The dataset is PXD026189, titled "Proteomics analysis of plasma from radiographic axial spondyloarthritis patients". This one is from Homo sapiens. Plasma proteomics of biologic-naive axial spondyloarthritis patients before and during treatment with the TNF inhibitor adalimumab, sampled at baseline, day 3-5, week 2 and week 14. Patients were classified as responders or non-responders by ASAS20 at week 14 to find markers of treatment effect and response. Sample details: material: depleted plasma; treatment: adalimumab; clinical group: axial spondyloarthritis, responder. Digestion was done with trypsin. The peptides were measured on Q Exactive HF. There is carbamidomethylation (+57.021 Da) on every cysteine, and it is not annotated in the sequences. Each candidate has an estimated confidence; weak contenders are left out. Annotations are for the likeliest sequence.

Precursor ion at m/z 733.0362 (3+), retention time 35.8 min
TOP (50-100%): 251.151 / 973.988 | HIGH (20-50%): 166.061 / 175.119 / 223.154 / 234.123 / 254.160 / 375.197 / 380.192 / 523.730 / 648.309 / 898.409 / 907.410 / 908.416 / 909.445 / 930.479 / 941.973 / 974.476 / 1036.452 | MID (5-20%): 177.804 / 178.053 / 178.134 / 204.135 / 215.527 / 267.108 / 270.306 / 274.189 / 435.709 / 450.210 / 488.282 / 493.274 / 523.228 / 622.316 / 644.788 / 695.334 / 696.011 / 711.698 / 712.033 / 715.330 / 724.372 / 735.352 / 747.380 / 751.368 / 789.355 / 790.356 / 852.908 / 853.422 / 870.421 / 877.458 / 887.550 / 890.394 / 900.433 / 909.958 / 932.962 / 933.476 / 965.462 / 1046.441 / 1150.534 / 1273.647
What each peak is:
175.119 → y1 +R
852.908 → y14++
909.445 → y15++ +L
973.988 → y16++ +E
695.334 → y17+++ +H
251.151 → b2 +LH
380.192 → b3 +E
493.274 → b4 +L
622.316 → b5 +Q[Deamidated]
751.368 → b6 +E
890.394 → y7-H2O
877.458 → y15-CH4SO++
941.973 → y16-CH4SO++
965.462 → y16-NH3++
223.154 → a2
711.698 → prec-CH4SO+++
712.033 → prec-CH4SO+++ M+1
Candidates:
1. LHELQ[Deamidated]EKLSPLGEEM[Oxidation]RDR, moderate